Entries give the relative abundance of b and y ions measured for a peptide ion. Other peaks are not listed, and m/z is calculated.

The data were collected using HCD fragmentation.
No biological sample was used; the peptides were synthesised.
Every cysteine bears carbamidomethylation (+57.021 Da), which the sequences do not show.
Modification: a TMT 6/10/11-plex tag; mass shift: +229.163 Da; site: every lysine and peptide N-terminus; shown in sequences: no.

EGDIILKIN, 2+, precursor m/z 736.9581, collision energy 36
m/z 133.061 intensiteit 2.0 "y(1)+"
m/z 359.213 intensiteit 17.0 "b(1)+"
m/z 416.234 intensiteit 4.0 "b(2)+"
m/z 471.831 intensiteit 3.0 "y(6)++"
m/z 531.261 intensiteit 81.0 "b(3)+"
m/z 603.403 intensiteit 16.0 "y(3)+"
m/z 614.389 intensiteit 100.0 "b(7)++"
m/z 644.345 intensiteit 33.0 "b(4)+"
m/z 670.931 intensiteit 47.0 "b(8)++"
m/z 716.487 intensiteit 21.0 "y(4)+"
m/z 757.429 intensiteit 45.0 "b(5)+"
m/z 829.571 intensiteit 12.0 "y(5)+"
m/z 870.513 intensiteit 30.0 "b(6)+"
m/z 942.655 intensiteit 25.0 "y(6)+"
m/z 1114.703 intensiteit 14.0 "y(8)+"
m/z 1227.771 intensiteit 5.0 "b(7)+"

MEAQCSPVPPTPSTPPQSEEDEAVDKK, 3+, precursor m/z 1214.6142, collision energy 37
m/z 361.211 intensiteit 11.0 "b(1)+"
m/z 367.270 intensiteit 24.0 "y(2)++"
m/z 376.276 intensiteit 14.0 "y(1)+"
m/z 490.253 intensiteit 26.0 "b(2)+"
m/z 509.837 intensiteit 5.0 "y(5)++"
m/z 561.290 intensiteit 25.0 "b(3)+"
m/z 574.358 intensiteit 12.0 "y(6)++"
m/z 631.871 intensiteit 5.0 "y(7)++"
m/z 689.349 intensiteit 33.0 "b(4)+"
m/z 733.534 intensiteit 50.0 "y(2)+"
m/z 804.430 intensiteit 4.0 "y(10)++"
m/z 848.561 intensiteit 17.0 "y(3)+"
m/z 849.380 intensiteit 32.0 "b(5)+"
m/z 868.459 intensiteit 3.0 "y(11)++"
m/z 916.986 intensiteit 24.0 "y(12)++"
m/z 936.412 intensiteit 63.0 "b(6)+"
m/z 947.629 intensiteit 7.0 "y(4)+"
m/z 965.512 intensiteit 93.0 "y(13)++"
m/z 1016.036 intensiteit 6.0 "y(14)++"
m/z 1018.666 intensiteit 9.0 "y(5)+"
m/z 1033.464 intensiteit 14.0 "b(7)+"
m/z 1108.078 intensiteit 10.0 "y(16)++"
m/z 1132.533 intensiteit 100.0 "b(8)+"
m/z 1255.655 intensiteit 21.0 "y(19)++"
m/z 1262.736 intensiteit 6.0 "y(7)+"
m/z 1391.778 intensiteit 4.0 "y(8)+"
m/z 1427.686 intensiteit 4.0 "b(11)+"
m/z 1607.853 intensiteit 6.0 "y(10)+"

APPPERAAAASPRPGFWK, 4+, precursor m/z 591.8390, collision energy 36
m/z 301.207 intensiteit 77.0 "b(1)+"
m/z 376.276 intensiteit 29.0 "y(1)+"
m/z 398.260 intensiteit 20.0 "b(2)+"
m/z 432.252 intensiteit 17.0 "y(5)++"
m/z 439.258 intensiteit 26.0 "b(6)++"
m/z 474.777 intensiteit 3.0 "b(7)++"
m/z 495.313 intensiteit 2.0 "b(3)+"
m/z 501.286 intensiteit 41.0 "b(13)+++"
m/z 510.303 intensiteit 2.0 "y(6)++"
m/z 545.814 intensiteit 4.0 "b(9)++"
m/z 548.649 intensiteit 35.0 "y(13)+++"
m/z 552.644 intensiteit 2.0 "b(15)+++"
m/z 558.829 intensiteit 11.0 "y(7)++"
m/z 562.355 intensiteit 27.0 "y(2)+"
m/z 581.333 intensiteit 18.0 "b(10)++"
m/z 591.663 intensiteit 37.0 "y(14)+++"
m/z 602.345 intensiteit 11.0 "y(8)++"
m/z 624.014 intensiteit 5.0 "y(15)+++"
m/z 624.849 intensiteit 38.0 "b(11)++"
m/z 637.864 intensiteit 25.0 "y(9)++"
m/z 656.365 intensiteit 12.0 "y(16)+++"
m/z 673.375 intensiteit 38.0 "b(12)++"
m/z 688.716 intensiteit 100.0 "y(17)+++"
m/z 708.901 intensiteit 37.0 "y(11)++"
m/z 721.408 intensiteit 17.0 "b(5)+"
m/z 744.420 intensiteit 55.0 "y(12)++"
m/z 766.445 intensiteit 15.0 "y(4)+"
m/z 863.498 intensiteit 53.0 "y(5)+"

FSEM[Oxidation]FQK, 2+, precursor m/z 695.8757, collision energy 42
m/z 376.276 intensiteit 99.0 "y(1)+"
m/z 377.239 intensiteit 93.0 "b(1)+"
m/z 464.271 intensiteit 57.0 "b(2)+"
m/z 504.334 intensiteit 51.0 "y(2)+"
m/z 593.313 intensiteit 100.0 "b(3)+"
m/z 651.403 intensiteit 45.0 "y(3)+"
m/z 740.349 intensiteit 5.0 "b(4)+"
m/z 1014.513 intensiteit 2.0 "y(6)+"

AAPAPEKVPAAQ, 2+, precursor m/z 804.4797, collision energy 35
m/z 147.076 intensiteit 6.0 "y(1)+"
m/z 218.114 intensiteit 10.0 "y(2)+"
m/z 289.151 intensiteit 2.0 "y(3)+"
m/z 301.207 intensiteit 65.0 "b(1)+"
m/z 372.244 intensiteit 100.0 "b(2)+"
m/z 386.203 intensiteit 34.0 "y(4)+"
m/z 469.297 intensiteit 7.0 "b(3)+"
m/z 485.272 intensiteit 5.0 "y(5)+"
m/z 534.816 intensiteit 8.0 "y(8)++"
m/z 540.334 intensiteit 30.0 "b(4)+"
m/z 562.347 intensiteit 66.0 "b(7)++"
m/z 611.882 intensiteit 90.0 "b(8)++"
m/z 618.861 intensiteit 7.0 "y(10)++"
m/z 654.380 intensiteit 3.0 "y(11)++"
m/z 660.408 intensiteit 7.0 "b(9)++"
m/z 695.927 intensiteit 44.0 "b(10)++"
m/z 731.445 intensiteit 38.0 "b(11)++"
m/z 766.430 intensiteit 8.0 "b(6)+"
m/z 842.530 intensiteit 7.0 "y(6)+"
m/z 971.572 intensiteit 2.0 "y(7)+"
m/z 1068.625 intensiteit 24.0 "y(8)+"
m/z 1123.688 intensiteit 7.0 "b(7)+"
m/z 1139.662 intensiteit 3.0 "y(9)+"
m/z 1222.756 intensiteit 8.0 "b(8)+"
m/z 1236.715 intensiteit 21.0 "y(10)+"
m/z 1307.752 intensiteit 7.0 "y(11)+"

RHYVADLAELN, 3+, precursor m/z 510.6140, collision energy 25
m/z 133.061 intensiteit 50.0 "y(1)+"
m/z 246.145 intensiteit 13.0 "y(2)+"
m/z 486.267 intensiteit 18.0 "b(6)++"
m/z 542.809 intensiteit 14.0 "b(7)++"
m/z 578.327 intensiteit 25.0 "b(8)++"
m/z 642.849 intensiteit 100.0 "b(9)++"
m/z 686.394 intensiteit 2.0 "b(3)+"
m/z 699.391 intensiteit 22.0 "b(10)++"

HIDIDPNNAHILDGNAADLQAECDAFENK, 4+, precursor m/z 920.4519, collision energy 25
m/z 376.276 intensiteit 7.0 "y(1)+"
m/z 412.229 intensiteit 2.0 "b(5)++"
m/z 490.319 intensiteit 18.0 "y(2)+"
m/z 556.766 intensiteit 3.0 "y(7)++"
m/z 595.340 intensiteit 2.0 "b(3)+"
m/z 619.361 intensiteit 21.0 "y(3)+"
m/z 623.653 intensiteit 4.0 "b(15)+++"
m/z 647.332 intensiteit 7.0 "b(16)+++"
m/z 656.806 intensiteit 2.0 "y(9)++"
m/z 671.011 intensiteit 1.0 "b(17)+++"
m/z 678.847 intensiteit 3.0 "b(10)++"
m/z 709.354 intensiteit 13.0 "b(18)+++"
m/z 720.835 intensiteit 2.0 "y(10)++"
m/z 735.389 intensiteit 4.0 "b(11)++"
m/z 747.048 intensiteit 3.0 "b(19)+++"
m/z 766.430 intensiteit 18.0 "y(4)+"
m/z 789.735 intensiteit 3.0 "b(20)+++"
m/z 791.931 intensiteit 5.0 "b(12)++"
m/z 813.414 intensiteit 11.0 "b(21)+++"
m/z 823.451 intensiteit 11.0 "b(5)+"
m/z 837.467 intensiteit 8.0 "y(5)+"
m/z 849.444 intensiteit 7.0 "b(13)++"
m/z 856.428 intensiteit 2.0 "b(22)+++"
m/z 877.955 intensiteit 2.0 "b(14)++"
m/z 920.504 intensiteit 100.0 "b(6)+"
m/z 934.976 intensiteit 10.0 "b(15)++"
m/z 948.114 intensiteit 2.0 "b(24)+++"
m/z 952.494 intensiteit 9.0 "y(6)+"
m/z 970.495 intensiteit 11.0 "b(16)++"
m/z 971.793 intensiteit 1.0 "b(25)+++"
m/z 1006.013 intensiteit 14.0 "b(17)++"
m/z 1063.527 intensiteit 38.0 "b(18)++"
m/z 1112.524 intensiteit 10.0 "y(7)+"
m/z 1120.069 intensiteit 18.0 "b(19)++"
m/z 1184.098 intensiteit 16.0 "b(20)++"
m/z 1219.627 intensiteit 10.0 "b(9)+"
m/z 1241.567 intensiteit 7.0 "y(8)+"
m/z 1284.138 intensiteit 7.0 "b(22)++"
m/z 1312.604 intensiteit 6.0 "y(9)+"
m/z 1421.667 intensiteit 1.0 "b(24)++"
m/z 1440.663 intensiteit 1.0 "y(10)+"

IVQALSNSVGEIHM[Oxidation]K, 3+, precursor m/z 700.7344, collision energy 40
m/z 330.689 intensiteit 15.0 "y(3)++"
m/z 343.254 intensiteit 57.0 "b(1)+"
m/z 376.276 intensiteit 63.0 "y(1)+"
m/z 387.231 intensiteit 2.0 "y(4)++"
m/z 442.323 intensiteit 33.0 "b(2)+"
m/z 480.263 intensiteit 2.0 "y(6)++"
m/z 523.311 intensiteit 18.0 "y(2)+"
m/z 570.381 intensiteit 57.0 "b(3)+"
m/z 641.418 intensiteit 100.0 "b(4)+"
m/z 660.370 intensiteit 12.0 "y(3)+"
m/z 754.502 intensiteit 51.0 "b(5)+"
m/z 773.454 intensiteit 3.0 "y(4)+"
m/z 841.534 intensiteit 25.0 "b(6)+"
m/z 902.497 intensiteit 1.0 "y(5)+"
m/z 955.577 intensiteit 15.0 "b(7)+"
m/z 959.518 intensiteit 5.0 "y(6)+"
m/z 1042.609 intensiteit 15.0 "b(8)+"
m/z 1141.678 intensiteit 4.0 "b(9)+"
m/z 1198.699 intensiteit 5.0 "b(10)+"
m/z 1327.742 intensiteit 10.0 "b(11)+"
m/z 1440.826 intensiteit 3.0 "b(12)+"

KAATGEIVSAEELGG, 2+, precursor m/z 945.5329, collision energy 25
m/z 133.061 intensiteit 1.0 "y(2)+"
m/z 246.145 intensiteit 3.0 "y(3)+"
m/z 375.187 intensiteit 2.0 "y(4)+"
m/z 504.230 intensiteit 1.0 "y(5)+"
m/z 565.353 intensiteit 8.0 "b(7)++"
m/z 587.428 intensiteit 1.0 "b(1)+"
m/z 614.887 intensiteit 18.0 "b(8)++"
m/z 658.403 intensiteit 11.0 "b(9)++"
m/z 662.299 intensiteit 2.0 "y(7)+"
m/z 693.922 intensiteit 10.0 "b(10)++"
m/z 729.502 intensiteit 1.0 "b(3)+"
m/z 758.443 intensiteit 36.0 "b(11)++"
m/z 761.368 intensiteit 1.0 "y(8)+"
m/z 822.964 intensiteit 100.0 "b(12)++"
m/z 830.550 intensiteit 1.0 "b(4)+"
m/z 879.506 intensiteit 49.0 "b(13)++"
m/z 908.017 intensiteit 18.0 "b(14)++"
m/z 1016.614 intensiteit 2.0 "b(6)+"
m/z 1129.698 intensiteit 3.0 "b(7)+"
m/z 1228.767 intensiteit 5.0 "b(8)+"
m/z 1315.799 intensiteit 1.0 "b(9)+"
m/z 1386.836 intensiteit 1.0 "b(10)+"

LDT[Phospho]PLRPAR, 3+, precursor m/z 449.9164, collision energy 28
m/z 175.119 intensiteit 3.0 "y(1)+"
m/z 250.159 intensiteit 4.0 "y(4)++"
m/z 343.209 intensiteit 8.0 "y(3)+"
m/z 343.254 intensiteit 1.0 "b(1)+"
m/z 355.227 intensiteit 100.0 "y(6)++"
m/z 445.734 intensiteit 4.0 "y(7)++"
m/z 458.281 intensiteit 13.0 "b(2)+"
m/z 503.270 intensiteit 4.0 "b(6)++"
m/z 639.295 intensiteit 1.0 "b(3)+"

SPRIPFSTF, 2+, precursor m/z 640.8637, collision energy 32
m/z 166.086 intensiteit 47.4 "y(1)+"
m/z 267.134 intensiteit 57.9 "y(2)+"
m/z 317.202 intensiteit 79.0 "b(1)+"
m/z 342.224 intensiteit 10.5 "b(4)++"
m/z 354.166 intensiteit 7.9 "y(3)+"
m/z 390.750 intensiteit 10.5 "b(5)++"
m/z 464.284 intensiteit 26.3 "b(6)++"
m/z 507.800 intensiteit 47.4 "b(7)++"
m/z 558.324 intensiteit 92.1 "b(8)++"
m/z 570.356 intensiteit 34.2 "b(3)+"
m/z 598.287 intensiteit 79.0 "y(5)+"
m/z 683.440 intensiteit 29.0 "b(4)+"
m/z 711.371 intensiteit 18.4 "y(6)+"
m/z 927.561 intensiteit 15.8 "b(6)+"
m/z 964.525 intensiteit 100.0 "y(8)+"
m/z 1014.593 intensiteit 21.1 "b(7)+"
m/z 1115.641 intensiteit 10.5 "b(8)+"

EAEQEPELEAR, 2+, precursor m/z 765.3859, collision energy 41
m/z 175.119 intensiteit 87.0 "y(1)+"
m/z 246.156 intensiteit 78.0 "y(2)+"
m/z 359.213 intensiteit 67.0 "b(1)+"
m/z 375.199 intensiteit 10.0 "y(3)+"
m/z 430.250 intensiteit 36.0 "b(2)+"
m/z 488.283 intensiteit 44.0 "y(4)+"
m/z 559.292 intensiteit 73.0 "b(3)+"
m/z 617.325 intensiteit 4.0 "y(5)+"
m/z 687.351 intensiteit 64.0 "b(4)+"
m/z 714.378 intensiteit 100.0 "y(6)+"
m/z 816.394 intensiteit 99.0 "b(5)+"
m/z 843.421 intensiteit 9.0 "y(7)+"
m/z 913.446 intensiteit 7.0 "b(6)+"
m/z 971.479 intensiteit 17.0 "y(8)+"
m/z 1042.489 intensiteit 34.0 "b(7)+"
m/z 1100.522 intensiteit 9.0 "y(9)+"
m/z 1155.573 intensiteit 5.0 "b(8)+"
m/z 1171.559 intensiteit 30.0 "y(10)+"
m/z 1284.616 intensiteit 5.0 "b(9)+"

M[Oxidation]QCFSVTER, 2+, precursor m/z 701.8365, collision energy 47
m/z 175.119 intensiteit 100.0 "y(1)+"
m/z 304.162 intensiteit 13.0 "y(2)+"
m/z 377.206 intensiteit 5.0 "b(1)+"
m/z 405.209 intensiteit 10.0 "y(3)+"
m/z 504.278 intensiteit 10.0 "y(4)+"
m/z 505.264 intensiteit 6.0 "b(2)+"
m/z 591.310 intensiteit 11.0 "y(5)+"
m/z 665.295 intensiteit 5.0 "b(3)+"
m/z 738.378 intensiteit 16.0 "y(6)+"
m/z 812.363 intensiteit 1.0 "b(4)+"
m/z 898.409 intensiteit 7.0 "y(7)+"
m/z 899.395 intensiteit 3.0 "b(5)+"
m/z 1026.467 intensiteit 8.0 "y(8)+"
m/z 1099.511 intensiteit 3.0 "b(7)+"